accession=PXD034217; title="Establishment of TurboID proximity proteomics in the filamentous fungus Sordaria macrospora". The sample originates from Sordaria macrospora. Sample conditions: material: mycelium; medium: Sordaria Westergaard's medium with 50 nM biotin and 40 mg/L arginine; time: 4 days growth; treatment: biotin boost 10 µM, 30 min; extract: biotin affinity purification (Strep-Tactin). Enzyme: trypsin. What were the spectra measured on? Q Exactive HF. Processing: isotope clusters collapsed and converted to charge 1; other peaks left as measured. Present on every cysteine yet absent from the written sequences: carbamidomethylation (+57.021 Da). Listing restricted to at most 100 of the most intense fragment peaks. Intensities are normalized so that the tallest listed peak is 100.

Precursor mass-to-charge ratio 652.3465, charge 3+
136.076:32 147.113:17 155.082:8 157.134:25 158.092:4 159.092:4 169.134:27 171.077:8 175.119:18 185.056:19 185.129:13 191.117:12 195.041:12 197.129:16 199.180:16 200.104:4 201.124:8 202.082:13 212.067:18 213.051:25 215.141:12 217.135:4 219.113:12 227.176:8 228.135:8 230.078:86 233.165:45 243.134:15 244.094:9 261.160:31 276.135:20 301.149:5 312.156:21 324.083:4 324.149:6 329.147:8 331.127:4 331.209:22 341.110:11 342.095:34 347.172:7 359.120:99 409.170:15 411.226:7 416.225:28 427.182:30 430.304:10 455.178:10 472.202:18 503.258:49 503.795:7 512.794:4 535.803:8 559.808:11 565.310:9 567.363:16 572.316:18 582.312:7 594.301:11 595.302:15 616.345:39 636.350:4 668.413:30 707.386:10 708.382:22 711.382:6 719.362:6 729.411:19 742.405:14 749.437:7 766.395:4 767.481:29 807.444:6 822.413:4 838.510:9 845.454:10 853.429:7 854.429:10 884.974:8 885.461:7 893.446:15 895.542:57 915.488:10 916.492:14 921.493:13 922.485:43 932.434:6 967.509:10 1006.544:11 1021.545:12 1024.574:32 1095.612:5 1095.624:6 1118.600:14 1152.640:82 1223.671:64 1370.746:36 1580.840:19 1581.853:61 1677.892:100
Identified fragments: y1+ (147.113), AGA internal (200.104), a2+ (202.082), b2-H2O+ (212.067), b2-NH3+ (213.051), GAV internal (228.135), b2+ (230.078), FAG internal (276.135), AGAE internal (329.147), a3+ (331.127), b3-H2O+ (341.110), b3-NH3+ (342.095), FAGA internal (347.172), b3+ (359.120), y4+ (430.304), b4-NH3+ (455.178), b4+ (472.202), y10-H2O++ (503.795), y10++ (512.794), y5+ (567.363), y6+ (668.413), y7+ (767.481), y8+ (838.510), y9+ (895.542), y10+ (1024.574), y11+ (1095.612), y12+ (1152.640), y13+ (1223.671), y14+ (1370.746)
First choice: DNEIIFAGAEGAVTHVAIK [0.99]
Modified residues: none; Elemental formula: C87H139N23O28; Calculated mass: 1954.0160 Da; Share of listed intensity explained: 40%; Source protein: Survival factor 1 (SMACR_01812, A0A8S9A091); Position in protein: 261-279; Organism: Sordaria macrospora; Precursor neutral mass: 1954.018 Da